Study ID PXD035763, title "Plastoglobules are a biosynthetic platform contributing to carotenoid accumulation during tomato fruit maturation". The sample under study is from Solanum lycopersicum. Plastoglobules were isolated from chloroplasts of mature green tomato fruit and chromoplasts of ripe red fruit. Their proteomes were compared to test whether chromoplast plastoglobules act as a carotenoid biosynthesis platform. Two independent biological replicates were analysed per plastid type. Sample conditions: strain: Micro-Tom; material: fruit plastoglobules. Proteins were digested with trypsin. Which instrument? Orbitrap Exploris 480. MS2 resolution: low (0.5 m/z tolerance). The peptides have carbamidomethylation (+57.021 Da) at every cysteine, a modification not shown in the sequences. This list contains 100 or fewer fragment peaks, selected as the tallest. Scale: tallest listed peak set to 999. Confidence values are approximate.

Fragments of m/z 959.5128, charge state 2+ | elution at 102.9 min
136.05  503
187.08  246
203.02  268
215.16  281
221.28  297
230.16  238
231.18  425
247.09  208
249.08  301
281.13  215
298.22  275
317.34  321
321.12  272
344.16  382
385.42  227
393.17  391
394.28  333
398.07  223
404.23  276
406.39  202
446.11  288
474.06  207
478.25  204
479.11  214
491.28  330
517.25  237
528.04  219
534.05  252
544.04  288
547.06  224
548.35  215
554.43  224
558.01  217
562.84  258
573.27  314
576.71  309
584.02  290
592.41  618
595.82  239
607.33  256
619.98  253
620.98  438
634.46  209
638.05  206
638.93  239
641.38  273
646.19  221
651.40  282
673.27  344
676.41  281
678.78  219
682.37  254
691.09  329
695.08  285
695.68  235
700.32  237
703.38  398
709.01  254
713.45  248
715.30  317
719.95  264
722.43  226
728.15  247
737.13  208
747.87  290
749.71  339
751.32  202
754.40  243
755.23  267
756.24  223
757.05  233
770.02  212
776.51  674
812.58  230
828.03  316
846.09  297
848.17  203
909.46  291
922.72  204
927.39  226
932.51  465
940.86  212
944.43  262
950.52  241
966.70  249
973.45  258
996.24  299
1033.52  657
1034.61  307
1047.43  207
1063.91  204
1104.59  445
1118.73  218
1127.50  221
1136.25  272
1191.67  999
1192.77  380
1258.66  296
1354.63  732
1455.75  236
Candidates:
- FTITTYSATGVAITSSGLK [0.99]
Modified residues: none
Theoretical neutral mass: 1917.0095 Da
Precursor mass error: +0.8 ppm
Source protein: Voltage-dependent anion-selective channel protein (LOC101254065, A0A3Q7FHW8)
Species: Solanum lycopersicum
Neutral mass: 1917.011 Da
Stretches of unproven order: F1-T2, I3-T4, G10-V11, A12-I13, G17-K19
Interpreted peaks:
  317.34 y3
  404.23 y4
  491.28 y5
  592.41 y6
  776.51 y8
  932.51 y10
  1033.52 y11
  517.25 y11++
  1104.59 y12
  1191.67 y13
  1354.63 y14
  1455.75 y15
  249.08 b2
  231.18 b2-H2O
  344.16 b3-H2O
  950.52 precursor-H2O++
  136.05 immonium Y
  1034.61 y11 13C
  1192.77 y13 13C